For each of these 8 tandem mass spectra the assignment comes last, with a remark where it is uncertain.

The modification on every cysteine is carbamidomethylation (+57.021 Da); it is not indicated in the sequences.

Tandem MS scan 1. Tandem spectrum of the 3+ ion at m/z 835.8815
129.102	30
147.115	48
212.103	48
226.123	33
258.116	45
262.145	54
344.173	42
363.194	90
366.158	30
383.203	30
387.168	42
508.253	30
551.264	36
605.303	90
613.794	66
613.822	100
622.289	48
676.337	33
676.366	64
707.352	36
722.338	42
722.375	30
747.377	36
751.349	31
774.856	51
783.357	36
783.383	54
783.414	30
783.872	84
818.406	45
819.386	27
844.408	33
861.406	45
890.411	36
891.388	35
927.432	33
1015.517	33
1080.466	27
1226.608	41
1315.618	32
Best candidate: no confident match

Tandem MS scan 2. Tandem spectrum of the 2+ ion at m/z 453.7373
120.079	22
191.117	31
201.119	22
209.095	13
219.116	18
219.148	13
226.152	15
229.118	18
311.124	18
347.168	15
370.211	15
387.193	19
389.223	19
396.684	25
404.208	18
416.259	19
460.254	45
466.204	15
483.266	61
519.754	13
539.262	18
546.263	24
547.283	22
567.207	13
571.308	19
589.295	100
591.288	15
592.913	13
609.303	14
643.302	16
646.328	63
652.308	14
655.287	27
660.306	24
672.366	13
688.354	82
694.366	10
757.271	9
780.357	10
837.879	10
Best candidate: AFVEAQNK
Est. probability: 0.50
Other contenders: none in contention
Identified fragments:
F immonium 120.079
a2 191.117
b2 219.116
y3 389.223
y4 460.254
y5 589.295
b6 646.328
y6 688.354

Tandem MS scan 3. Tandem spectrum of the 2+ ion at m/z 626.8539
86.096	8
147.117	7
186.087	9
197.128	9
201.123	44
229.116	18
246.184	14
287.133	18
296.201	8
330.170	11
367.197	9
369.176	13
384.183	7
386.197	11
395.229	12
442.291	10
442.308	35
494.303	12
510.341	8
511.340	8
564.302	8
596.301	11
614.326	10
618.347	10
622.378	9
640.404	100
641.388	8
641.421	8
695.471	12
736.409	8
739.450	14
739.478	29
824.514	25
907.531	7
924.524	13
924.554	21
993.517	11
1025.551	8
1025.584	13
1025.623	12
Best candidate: no peptide assigned

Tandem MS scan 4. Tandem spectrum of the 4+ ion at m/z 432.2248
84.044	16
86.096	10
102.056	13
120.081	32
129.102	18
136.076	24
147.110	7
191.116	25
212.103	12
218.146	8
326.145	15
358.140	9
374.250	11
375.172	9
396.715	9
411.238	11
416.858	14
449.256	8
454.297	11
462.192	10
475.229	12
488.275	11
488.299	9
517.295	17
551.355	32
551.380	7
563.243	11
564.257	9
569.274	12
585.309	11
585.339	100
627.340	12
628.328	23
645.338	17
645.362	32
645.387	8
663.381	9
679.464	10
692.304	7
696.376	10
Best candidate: none found

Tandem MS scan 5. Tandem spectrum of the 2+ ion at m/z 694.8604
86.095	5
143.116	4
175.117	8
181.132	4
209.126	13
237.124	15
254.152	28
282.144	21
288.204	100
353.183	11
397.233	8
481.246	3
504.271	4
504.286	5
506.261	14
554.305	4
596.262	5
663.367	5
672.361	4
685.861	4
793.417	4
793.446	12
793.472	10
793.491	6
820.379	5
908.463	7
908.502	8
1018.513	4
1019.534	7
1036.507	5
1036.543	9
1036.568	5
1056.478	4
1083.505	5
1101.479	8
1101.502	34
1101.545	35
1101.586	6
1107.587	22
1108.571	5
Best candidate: no confident match

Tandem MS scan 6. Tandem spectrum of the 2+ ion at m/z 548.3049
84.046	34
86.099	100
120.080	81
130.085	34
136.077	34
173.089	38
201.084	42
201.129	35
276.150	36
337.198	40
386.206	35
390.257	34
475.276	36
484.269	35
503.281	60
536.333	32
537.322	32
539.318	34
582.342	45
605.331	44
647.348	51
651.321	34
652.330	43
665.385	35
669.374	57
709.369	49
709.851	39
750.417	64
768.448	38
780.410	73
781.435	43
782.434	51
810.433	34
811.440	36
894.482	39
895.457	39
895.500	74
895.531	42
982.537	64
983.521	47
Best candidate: no confident match

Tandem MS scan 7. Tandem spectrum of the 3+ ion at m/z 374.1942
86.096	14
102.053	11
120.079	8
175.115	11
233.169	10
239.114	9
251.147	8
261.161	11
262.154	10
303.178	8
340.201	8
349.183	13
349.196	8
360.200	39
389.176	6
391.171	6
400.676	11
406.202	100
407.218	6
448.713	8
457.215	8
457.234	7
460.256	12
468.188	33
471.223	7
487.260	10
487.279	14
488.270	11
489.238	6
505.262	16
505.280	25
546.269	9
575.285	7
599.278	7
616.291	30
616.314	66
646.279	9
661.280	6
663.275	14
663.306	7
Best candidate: KPNFEVGSSR
Est. probability: 0.90
Other contenders: none in contention
Elemental formula: C48H77N15O16 | Precursor mass error: -5.8 ppm | Source protein: Anamorsin (CIAPIN1, Q6FI81)
Identified fragments:
F immonium 120.079
y2 262.154
b3 340.201
y3 349.183
b6-H2O^2+ 349.196
y4-NH3 389.176
y4 406.202
b4 487.260
y5 505.280
b5-NH3 599.278
b5 616.314

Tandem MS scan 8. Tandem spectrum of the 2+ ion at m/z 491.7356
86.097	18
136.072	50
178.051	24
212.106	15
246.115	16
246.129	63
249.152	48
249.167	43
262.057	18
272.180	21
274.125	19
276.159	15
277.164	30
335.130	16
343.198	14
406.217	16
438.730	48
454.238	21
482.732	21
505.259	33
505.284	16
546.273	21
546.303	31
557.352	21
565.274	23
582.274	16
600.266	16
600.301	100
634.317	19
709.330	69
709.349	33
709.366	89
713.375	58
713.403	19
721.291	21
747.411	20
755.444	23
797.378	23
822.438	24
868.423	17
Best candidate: no peptide assigned

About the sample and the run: The sample under study is from Homo sapiens. Shotgun proteome profiling of a human induced pluripotent stem cell line using a long monolithic silica C18 column without prefractionation. Replicate injections were measured to build a protein database; no experimental comparison is designed. Enzymatic digestion was performed using trypsin. Instrument: TripleTOF 5600.